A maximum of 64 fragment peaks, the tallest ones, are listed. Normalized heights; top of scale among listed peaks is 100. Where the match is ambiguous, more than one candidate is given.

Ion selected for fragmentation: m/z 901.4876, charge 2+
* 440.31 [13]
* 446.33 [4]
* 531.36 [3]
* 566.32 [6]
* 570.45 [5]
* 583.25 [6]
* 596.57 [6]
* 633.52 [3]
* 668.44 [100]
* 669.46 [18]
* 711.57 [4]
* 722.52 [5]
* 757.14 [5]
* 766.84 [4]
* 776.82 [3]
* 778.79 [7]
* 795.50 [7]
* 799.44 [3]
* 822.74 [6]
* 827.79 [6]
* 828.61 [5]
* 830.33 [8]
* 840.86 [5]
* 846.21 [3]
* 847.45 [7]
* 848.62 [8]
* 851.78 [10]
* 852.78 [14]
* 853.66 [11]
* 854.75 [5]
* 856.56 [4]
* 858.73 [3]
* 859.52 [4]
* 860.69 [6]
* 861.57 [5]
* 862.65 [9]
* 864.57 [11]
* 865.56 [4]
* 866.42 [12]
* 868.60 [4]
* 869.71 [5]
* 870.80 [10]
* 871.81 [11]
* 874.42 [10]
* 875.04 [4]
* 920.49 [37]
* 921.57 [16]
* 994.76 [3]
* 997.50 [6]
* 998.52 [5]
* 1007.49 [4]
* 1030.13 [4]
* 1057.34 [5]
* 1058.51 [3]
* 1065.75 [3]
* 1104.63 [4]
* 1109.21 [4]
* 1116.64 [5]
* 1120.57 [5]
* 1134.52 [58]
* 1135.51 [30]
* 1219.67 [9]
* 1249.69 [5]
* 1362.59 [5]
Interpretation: VLARLDHDSLVHSSPR
Match confidence: almost certain, 99%
Modified residues: none | Calculated monoisotopic mass: 1800.9595 Da | Backbone bonds with an ion: 10 of 15 | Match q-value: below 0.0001 | Protein: Prostaglandin F2 receptor negative regulator (PTGFRN, F1MT41) | Organism: Bos taurus | Residues the ladder does not order: L2-R4, S13-R16
Matched peaks:
y4	446.33
y5 +H	583.25
y9	997.50
y10 +H	1134.52
y11 +D	1249.69
y12 +L	1362.59
y15^2 +LAR	851.78
b4	440.31
b6 +LD	668.44
b8 +HD	920.49
b9 +S	1007.49
b10 +L	1120.57
b11 +V	1219.67
y5-NH3	566.32
y10-H2O	1116.64
b6 isotope	669.46
b8 isotope	921.57
y9 isotope	998.52
y10 isotope	1135.51

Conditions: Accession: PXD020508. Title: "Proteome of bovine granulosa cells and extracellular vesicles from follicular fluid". Sample species: Bos taurus. The sample: material: follicular fluid extracellular vesicles; setting: small antral follicles 3-6 mm; extract: SDS-PAGE 10 bands, in-gel trypsin digest. Protease used: trypsin. Spectra from LTQ Orbitrap Velos. MS2 resolution: low (0.5 m/z tolerance).